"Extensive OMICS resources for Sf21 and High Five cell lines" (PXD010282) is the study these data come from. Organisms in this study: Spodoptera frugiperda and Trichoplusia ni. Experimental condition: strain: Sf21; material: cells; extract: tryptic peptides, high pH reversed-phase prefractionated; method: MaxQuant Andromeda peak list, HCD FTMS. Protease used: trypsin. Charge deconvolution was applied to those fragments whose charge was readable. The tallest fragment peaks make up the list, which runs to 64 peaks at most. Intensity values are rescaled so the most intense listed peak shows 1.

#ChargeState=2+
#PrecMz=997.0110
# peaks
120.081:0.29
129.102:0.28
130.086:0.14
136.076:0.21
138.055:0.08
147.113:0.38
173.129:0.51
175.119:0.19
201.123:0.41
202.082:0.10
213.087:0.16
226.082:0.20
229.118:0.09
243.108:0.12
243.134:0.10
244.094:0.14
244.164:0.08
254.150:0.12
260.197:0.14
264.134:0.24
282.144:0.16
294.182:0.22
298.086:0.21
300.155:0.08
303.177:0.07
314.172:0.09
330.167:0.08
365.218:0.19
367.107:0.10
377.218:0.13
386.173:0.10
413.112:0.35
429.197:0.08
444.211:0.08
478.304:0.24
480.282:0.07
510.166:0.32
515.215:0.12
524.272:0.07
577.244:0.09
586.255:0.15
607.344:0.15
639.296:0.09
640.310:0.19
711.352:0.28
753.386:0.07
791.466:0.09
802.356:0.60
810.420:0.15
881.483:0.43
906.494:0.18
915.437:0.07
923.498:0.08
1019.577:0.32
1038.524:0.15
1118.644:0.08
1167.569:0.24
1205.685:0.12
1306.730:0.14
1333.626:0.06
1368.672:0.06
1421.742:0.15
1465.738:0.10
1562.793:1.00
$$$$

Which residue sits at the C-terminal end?
Lysine, written K.

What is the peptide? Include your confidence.
SLENQDTSVIDALELAFK
Conf.: confident
Runners-up: none in contention

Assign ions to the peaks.
- 147.113: y1
- 294.182: y2
- 365.218: y3
- 478.304: y4
- 607.344: y5
- 791.466: y7
- 906.494: y8
- 1019.577: y9
- 1118.644: y10
- 1205.685: y11
- 1306.730: y12
- 1421.742: y13
- 201.123: b2
- 330.167: b3
- 444.211: b4
- 129.102: y1-H2O
- 130.086: y1-NH3
- 1368.672: b13-H2O
- 173.129: a2
- 300.155: internal IDA
- 314.172: internal ALE
- 429.197: internal DALE
- 120.081: immonium F

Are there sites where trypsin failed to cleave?
No missed sites.

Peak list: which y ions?
y1, y2, y3, y4, y5, y7, y8, y9, y10, y11, y12 and y13.

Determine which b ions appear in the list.
b2, b3 and b4.